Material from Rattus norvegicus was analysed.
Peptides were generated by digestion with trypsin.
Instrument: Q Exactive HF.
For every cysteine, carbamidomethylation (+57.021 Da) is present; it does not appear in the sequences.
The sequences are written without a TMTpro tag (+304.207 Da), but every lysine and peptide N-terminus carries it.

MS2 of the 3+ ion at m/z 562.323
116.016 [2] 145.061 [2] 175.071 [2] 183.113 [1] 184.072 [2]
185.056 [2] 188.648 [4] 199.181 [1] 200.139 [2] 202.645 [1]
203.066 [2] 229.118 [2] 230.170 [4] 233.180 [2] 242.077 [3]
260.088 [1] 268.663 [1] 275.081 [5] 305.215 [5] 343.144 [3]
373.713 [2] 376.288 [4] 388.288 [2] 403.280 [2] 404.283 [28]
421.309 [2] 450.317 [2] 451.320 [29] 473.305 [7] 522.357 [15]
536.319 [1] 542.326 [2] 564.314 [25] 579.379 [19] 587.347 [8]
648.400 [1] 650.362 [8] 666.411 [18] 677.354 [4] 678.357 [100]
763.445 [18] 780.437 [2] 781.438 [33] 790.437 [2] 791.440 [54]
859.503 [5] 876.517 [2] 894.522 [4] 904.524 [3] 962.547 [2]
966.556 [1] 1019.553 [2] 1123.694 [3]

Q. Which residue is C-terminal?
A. K = lysine.

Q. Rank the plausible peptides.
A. VCNLIDSGAK (prob. 0.99)

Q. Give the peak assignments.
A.
m/z 145.061: internal SG
m/z 175.071: internal DS-CO
m/z 185.056: internal DS-H2O
m/z 203.066: internal DS
m/z 229.118: internal ID
m/z 242.077: internal DSG-H2O
m/z 260.088: internal DSG
m/z 275.081: internal CN
m/z 305.215: cleaved tag
m/z 376.288: a1
m/z 404.283: b1
m/z 451.320: y1
m/z 522.357: y2
m/z 536.319: a2
m/z 564.314: b2
m/z 579.379: y3
m/z 648.400: y4-H2O
m/z 650.362: a3
m/z 666.411: y4
m/z 678.357: b3
m/z 763.445: a4
m/z 781.438: y5
m/z 791.440: b4
m/z 876.517: y6-H2O
m/z 894.522: y6
m/z 904.524: b5
m/z 1019.553: b6

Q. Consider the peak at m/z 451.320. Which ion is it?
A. At m/z 451.320 the ion is y1, which denotes the last residue (K), charge 1+.